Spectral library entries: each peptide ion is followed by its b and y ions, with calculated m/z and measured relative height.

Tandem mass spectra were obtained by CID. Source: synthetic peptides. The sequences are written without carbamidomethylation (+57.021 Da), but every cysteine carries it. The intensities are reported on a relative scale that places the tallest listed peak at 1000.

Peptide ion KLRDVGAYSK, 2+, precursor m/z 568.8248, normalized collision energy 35
234.145 -- 461 [y2]
242.186 -- 21 [b2]
335.206 -- 8 [b6 2+]
370.185 -- 25 [y7 2+]
370.724 -- 54 [b7 2+]
397.208 -- 312 [y3]
398.287 -- 187 [b3]
448.235 -- 61 [y8 2+]
452.256 -- 351 [b8 2+]
468.245 -- 91 [y4]
495.772 -- 589 [b9 2+]
504.777 -- 724 [y9 2+]
513.314 -- 866 [b4]
525.267 -- 208 [y5]
612.383 -- 159 [b5]
624.335 -- 699 [y6]
669.404 -- 115 [b6]
739.362 -- 172 [y7]
740.441 -- 591 [b7]
895.463 -- 74 [y8]
903.505 -- 1000 [b8]
990.537 -- 412 [b9]
1008.547 -- 404 [y9]

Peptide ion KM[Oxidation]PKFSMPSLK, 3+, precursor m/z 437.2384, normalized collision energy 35
130.602 -- 11 [y2 2+]
147.113 -- 203 [y1]
174.118 -- 10 [y3 2+]
187.099 -- 45 [b3 2+]
222.644 -- 137 [y4 2+]
251.146 -- 29 [b4 2+]
260.197 -- 79 [y2]
276.138 -- 197 [b2]
288.165 -- 17 [y5 2+]
324.681 -- 180 [b5 2+]
347.229 -- 78 [y3]
368.197 -- 73 [b6 2+]
373.190 -- 107 [b3]
405.215 -- 452 [y7 2+]
433.717 -- 4 [b7 2+]
444.282 -- 652 [y4]
469.262 -- 178 [y8 2+]
482.243 -- 54 [b8 2+]
501.285 -- 240 [b4]
517.789 -- 697 [y9 2+]
525.759 -- 147 [b9 2+]
575.322 -- 349 [y5]
582.301 -- 398 [b10 2+]
591.307 -- 1000 [y10 2+]
648.354 -- 18 [b5]
662.354 -- 461 [y6]
735.386 -- 2 [b6]
809.423 -- 116 [y7]
866.426 -- 28 [b7]
937.518 -- 9 [y8]
1034.570 -- 11 [y9]

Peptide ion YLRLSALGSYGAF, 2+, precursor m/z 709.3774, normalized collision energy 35
237.123 -- 68 [y2]
277.155 -- 38 [b2]
294.145 -- 119 [y3]
409.250 -- 13 [b7 2+]
433.256 -- 146 [b3]
457.208 -- 185 [y4]
481.277 -- 19 [b9 2+]
544.240 -- 304 [y5]
546.340 -- 101 [b4]
591.319 -- 362 [b11 2+]
601.262 -- 408 [y6]
626.838 -- 1000 [b12 2+]
633.372 -- 216 [b5]
704.409 -- 42 [b6]
714.346 -- 20 [y7]
785.383 -- 133 [y8]
817.493 -- 906 [b7]
872.415 -- 71 [y9]
874.515 -- 240 [b8]
961.547 -- 452 [b9]
985.499 -- 116 [y10]
1124.610 -- 541 [b10]
1141.600 -- 137 [y11]
1181.631 -- 232 [b11]
1252.668 -- 156 [b12]
1254.684 -- 7 [y12]

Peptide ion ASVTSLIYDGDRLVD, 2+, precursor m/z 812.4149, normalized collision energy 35
233.113 -- 8 [y2]
258.145 -- 1 [b3]
346.197 -- 17 [y3]
359.193 -- 13 [b4]
395.190 -- 1 [y7 2+]
446.225 -- 6 [b5]
502.298 -- 23 [y4]
533.264 -- 3 [y9 2+]
559.309 -- 40 [b6]
617.325 -- 44 [y5]
633.322 -- 3 [y11 2+]
639.820 -- 634 [b12 2+]
672.393 -- 63 [b7]
674.347 -- 98 [y6]
683.846 -- 6 [y12 2+]
696.362 -- 698 [b13 2+]
733.380 -- 15 [y13 2+]
745.896 -- 1000 [b14 2+]
776.896 -- 12 [y14 2+]
789.374 -- 104 [y7]
835.456 -- 24 [b8]
950.483 -- 43 [b9]
952.437 -- 219 [y8]
1007.504 -- 11 [b10]
1065.521 -- 122 [y9]
1122.531 -- 26 [b11]
1178.605 -- 27 [y10]
1265.637 -- 24 [y11]
1278.632 -- 212 [b12]
1366.685 -- 12 [y12]
1391.717 -- 266 [b13]
1465.753 -- 1 [y13]
1490.785 -- 1 [b14]

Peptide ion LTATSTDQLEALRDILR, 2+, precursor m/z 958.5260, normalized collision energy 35
286.176 -- 4 [b3]
288.203 -- 19 [y2]
387.224 -- 40 [b4]
401.287 -- 300 [y3]
493.293 -- 8 [y8 2+]
516.314 -- 86 [y4]
549.835 -- 27 [y9 2+]
575.304 -- 16 [b6]
613.864 -- 1000 [y10 2+]
671.378 -- 63 [y11 2+]
672.415 -- 69 [y5]
690.330 -- 30 [b7]
721.902 -- 42 [y12 2+]
758.386 -- 43 [b14 2+]
765.418 -- 72 [y13 2+]
785.499 -- 32 [y6]
814.928 -- 26 [b15 2+]
815.942 -- 73 [y14 2+]
818.389 -- 32 [b8]
851.460 -- 101 [y15 2+]
856.536 -- 210 [y7]
871.470 -- 21 [b16 2+]
901.984 -- 80 [y16 2+]
931.473 -- 104 [b9]
985.579 -- 27 [y8]
1060.516 -- 62 [b10]
1098.663 -- 72 [y9]
1131.553 -- 2 [b11]
1226.722 -- 128 [y10]
1244.637 -- 30 [b12]
1341.749 -- 23 [y11]
1400.738 -- 96 [b13]
1442.796 -- 14 [y12]
1515.765 -- 433 [b14]
1529.828 -- 7 [y13]
1628.849 -- 36 [b15]
1701.913 -- 6 [y15]
1741.933 -- 152 [b16]
1802.961 -- 2 [y16]

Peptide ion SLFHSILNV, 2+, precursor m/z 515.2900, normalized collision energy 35
201.123 -- 41 [b2]
232.129 -- 364 [y2]
243.129 -- 12 [b4 2+]
286.645 -- 1 [b5 2+]
343.187 -- 1 [b6 2+]
345.213 -- 192 [y3]
348.192 -- 8 [b3]
399.729 -- 43 [b7 2+]
415.232 -- 19 [y7 2+]
456.751 -- 1000 [b8 2+]
485.251 -- 27 [b4]
545.329 -- 18 [y5]
572.283 -- 8 [b5]
682.388 -- 16 [y6]
685.367 -- 257 [b6]
798.451 -- 802 [b7]
829.457 -- 129 [y7]
912.494 -- 282 [b8]

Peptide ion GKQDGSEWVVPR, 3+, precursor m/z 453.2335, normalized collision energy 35
136.589 -- 3 [y2 2+]
175.119 -- 19 [y1]
186.124 -- 155 [b2]
215.108 -- 2 [b4 2+]
235.658 -- 88 [y4 2+]
243.619 -- 3 [b5 2+]
272.172 -- 319 [y2]
287.135 -- 10 [b6 2+]
314.182 -- 13 [b3]
328.698 -- 689 [y5 2+]
351.656 -- 180 [b7 2+]
371.240 -- 1000 [y3]
393.219 -- 32 [y6 2+]
429.209 -- 57 [b4]
436.735 -- 225 [y7 2+]
444.696 -- 403 [b8 2+]
465.246 -- 19 [y8 2+]
470.309 -- 730 [y4]
486.231 -- 65 [b5]
494.230 -- 509 [b9 2+]
522.759 -- 15 [y9 2+]
543.764 -- 130 [b10 2+]
573.263 -- 63 [b6]
586.788 -- 35 [y10 2+]
592.291 -- 8 [b11 2+]
650.836 -- 29 [y11 2+]
656.388 -- 227 [y5]
702.305 -- 322 [b7]
785.430 -- 16 [y6]
872.462 -- 2 [y7]
888.385 -- 104 [b8]
929.484 -- 1 [y8]
987.453 -- 26 [b9]
1086.521 -- 2 [b10]